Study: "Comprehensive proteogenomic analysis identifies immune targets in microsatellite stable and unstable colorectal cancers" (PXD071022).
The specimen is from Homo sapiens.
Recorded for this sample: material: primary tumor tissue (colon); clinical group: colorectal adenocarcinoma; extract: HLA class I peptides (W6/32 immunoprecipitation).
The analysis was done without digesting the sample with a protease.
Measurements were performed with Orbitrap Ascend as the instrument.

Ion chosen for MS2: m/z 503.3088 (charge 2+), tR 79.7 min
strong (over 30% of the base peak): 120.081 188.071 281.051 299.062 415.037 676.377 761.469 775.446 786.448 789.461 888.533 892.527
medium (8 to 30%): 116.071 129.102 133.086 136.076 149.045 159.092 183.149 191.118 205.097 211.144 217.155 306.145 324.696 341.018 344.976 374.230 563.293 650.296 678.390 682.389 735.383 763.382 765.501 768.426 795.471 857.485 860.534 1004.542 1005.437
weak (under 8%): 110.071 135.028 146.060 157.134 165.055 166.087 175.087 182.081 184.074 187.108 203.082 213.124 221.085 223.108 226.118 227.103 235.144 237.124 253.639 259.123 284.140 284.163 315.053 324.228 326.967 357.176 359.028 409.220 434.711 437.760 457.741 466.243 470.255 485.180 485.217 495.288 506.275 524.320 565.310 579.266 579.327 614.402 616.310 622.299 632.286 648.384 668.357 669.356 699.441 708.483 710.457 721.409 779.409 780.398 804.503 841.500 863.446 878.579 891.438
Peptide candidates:
* LPLSAHGIVV, probability 99%
Modifications: none
Molecular formula: C47H80N12O12
Calculated monoisotopic mass: 1004.6019 Da
Error: +1.2 ppm
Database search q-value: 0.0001
Taxon: Homo sapiens
Neutral mass: 1004.603 Da
Order not shown by the fragments: S4-A5, H6-G7
Matched peaks: y2 (217.16); y5 (524.32); y7 (682.39); y8 (795.47); y9 (892.53); b2 (211.14); b3 (324.23); b7 (676.38); b8 (789.46); b9 (888.53); y9-18^2 (437.76); a2 (183.15); a7 (648.38); a8 (761.47); a9 (860.53); internal LSAH (409.22); internal PLSAH (506.28); internal PLSAHG (563.29); Imm-H (110.07)